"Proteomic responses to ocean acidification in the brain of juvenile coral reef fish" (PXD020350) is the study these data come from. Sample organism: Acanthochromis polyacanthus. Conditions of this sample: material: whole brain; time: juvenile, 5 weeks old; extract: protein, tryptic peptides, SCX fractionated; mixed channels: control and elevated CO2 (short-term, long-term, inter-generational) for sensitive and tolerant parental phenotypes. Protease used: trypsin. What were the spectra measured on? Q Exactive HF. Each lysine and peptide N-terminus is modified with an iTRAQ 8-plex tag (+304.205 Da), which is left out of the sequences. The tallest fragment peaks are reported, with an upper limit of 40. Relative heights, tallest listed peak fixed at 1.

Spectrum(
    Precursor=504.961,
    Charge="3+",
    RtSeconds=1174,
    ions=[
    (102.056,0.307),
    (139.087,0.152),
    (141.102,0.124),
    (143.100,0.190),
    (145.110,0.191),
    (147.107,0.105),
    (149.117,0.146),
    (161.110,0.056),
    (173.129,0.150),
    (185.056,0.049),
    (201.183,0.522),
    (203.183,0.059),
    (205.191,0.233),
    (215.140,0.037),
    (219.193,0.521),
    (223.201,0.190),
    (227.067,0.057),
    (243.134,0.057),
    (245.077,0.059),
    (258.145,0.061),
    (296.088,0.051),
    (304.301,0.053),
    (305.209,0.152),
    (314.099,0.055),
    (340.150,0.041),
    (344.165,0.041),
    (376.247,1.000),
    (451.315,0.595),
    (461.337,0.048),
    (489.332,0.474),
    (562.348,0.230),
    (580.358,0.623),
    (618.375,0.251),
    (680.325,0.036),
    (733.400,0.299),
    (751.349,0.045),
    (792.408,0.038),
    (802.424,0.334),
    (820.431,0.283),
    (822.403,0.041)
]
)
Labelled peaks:
- imm E, 102.056
- internal-IE-28, 215.140
- internal-ED-18, 227.067
- internal-IE, 243.134
- internal-ED, 245.077
- cleaved tag, 305.209
- b1, 376.247
- y1, 451.315
- a2, 461.337
- b2, 489.332
- y2-18, 562.348
- y2, 580.358
- b3, 618.375
- b4, 733.400
- b5-18, 802.424
- b5, 820.431
Matches:
- AIEDSIEK (very high)
Modifications: only the fixed ones; Monoisotopic mass: 1511.8656 Da; Share of listed intensity explained: 60%; Protein match: Glutamine synthetase (A0A3Q1FN34); Residues: 269-276; Observed mass: 1511.861 Da